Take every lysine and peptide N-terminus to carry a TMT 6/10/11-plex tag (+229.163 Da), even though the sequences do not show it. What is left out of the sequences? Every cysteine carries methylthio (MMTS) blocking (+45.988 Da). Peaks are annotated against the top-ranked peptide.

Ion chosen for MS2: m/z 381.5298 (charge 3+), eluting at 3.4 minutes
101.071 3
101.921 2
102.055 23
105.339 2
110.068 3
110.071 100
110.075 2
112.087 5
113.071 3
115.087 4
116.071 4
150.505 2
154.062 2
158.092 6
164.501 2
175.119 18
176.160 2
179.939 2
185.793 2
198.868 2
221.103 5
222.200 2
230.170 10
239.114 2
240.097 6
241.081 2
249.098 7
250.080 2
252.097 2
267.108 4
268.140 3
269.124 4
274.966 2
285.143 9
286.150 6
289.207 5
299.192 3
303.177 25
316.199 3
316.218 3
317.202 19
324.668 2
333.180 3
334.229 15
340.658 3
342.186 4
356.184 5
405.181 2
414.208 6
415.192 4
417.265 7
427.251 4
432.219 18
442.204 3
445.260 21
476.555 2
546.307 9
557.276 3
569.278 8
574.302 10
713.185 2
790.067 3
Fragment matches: {"175.119": "y1 +R", "303.177": "y2 +Q", "432.219": "y3 +E", "569.278": "y4 +H", "285.143": "y4^2+", "317.202": "b1 +S", "445.260": "b2 +Q", "574.302": "b3 +E", "356.184": "b4^2+ +H", "158.092": "y1-17", "286.150": "y2-17", "414.208": "y3-18", "415.192": "y3-17", "340.658": "y5-18^2+", "405.181": "y6-17^2+", "427.251": "b2-18", "557.276": "b3-17", "289.207": "a1", "417.265": "a2", "546.307": "a3", "239.114": "int(EH-28)", "249.098": "int(EH-18)", "267.108": "int(EH)", "101.071": "imm. Q", "102.055": "imm. E", "110.071": "imm. H", "112.087": "imm. R-17", "230.170": "tag ion"}
Proposed sequence: SQEHEQR
P(correct): 99%
Could also be: -
PTMs: only the fixed ones; Chemical formula: C43[13C]4H76N15[15N]O17; Calculated monoisotopic mass: 1141.5679 Da; Precursor error: -0.3 ppm; Share of listed intensity explained: 77%; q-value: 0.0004; Source protein: Cytoskeleton associated protein 4 (CKAP4, G1SCT0); Protein's organism: Oryctolagus cuniculus

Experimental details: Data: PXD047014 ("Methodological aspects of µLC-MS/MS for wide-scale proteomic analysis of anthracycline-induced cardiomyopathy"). The sample is from Oryctolagus cuniculus. The sample: strain: New Zealand White; material: left ventricular myocardium; tmt channels: daunorubicin-treated and saline control, 3 animals each. Digestion of the proteins employed trypsin. Acquisition: HCD on Q Exactive.